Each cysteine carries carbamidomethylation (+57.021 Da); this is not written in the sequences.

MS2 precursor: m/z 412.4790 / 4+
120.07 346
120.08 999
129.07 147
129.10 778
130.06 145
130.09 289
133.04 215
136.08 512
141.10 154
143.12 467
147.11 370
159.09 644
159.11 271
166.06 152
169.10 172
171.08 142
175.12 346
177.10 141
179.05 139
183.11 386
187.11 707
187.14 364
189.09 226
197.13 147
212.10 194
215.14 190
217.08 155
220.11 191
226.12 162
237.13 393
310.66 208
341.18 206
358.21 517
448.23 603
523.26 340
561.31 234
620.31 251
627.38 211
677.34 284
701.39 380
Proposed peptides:
  VHGPGLQSGITNKPNK (strong)
Modified residues: none; Theoretical neutral mass: 1645.8900 Da; Precursor mass error: -1.9 ppm; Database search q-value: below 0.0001; Observed mass: 1645.887 Da; Residues the ladder does not order: V1-H2, G3-G5, Q7-I10, T11-K13, P14-N15
What each peak is:
147.11 y1
358.21 y3
701.39 y6
237.13 b2
448.23 b5
561.31 b6
129.10 y1-H2O
130.09 y1-NH3
341.18 y3-NH3
212.10 int. GPG

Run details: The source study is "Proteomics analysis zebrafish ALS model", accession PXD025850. Organism of origin: Danio rerio. Proteomics of 6 day old zebrafish larvae comparing a stable C9orf72 knockdown line (C9-miR, synthetic miRNA) with wild-type siblings. The study asks how reduced C9orf72 function alters the larval proteome in an ALS/FTD model. Sample details: material: whole larvae; time: 6 days post fertilization. Cleavage enzyme: trypsin. Measured on Q Exactive.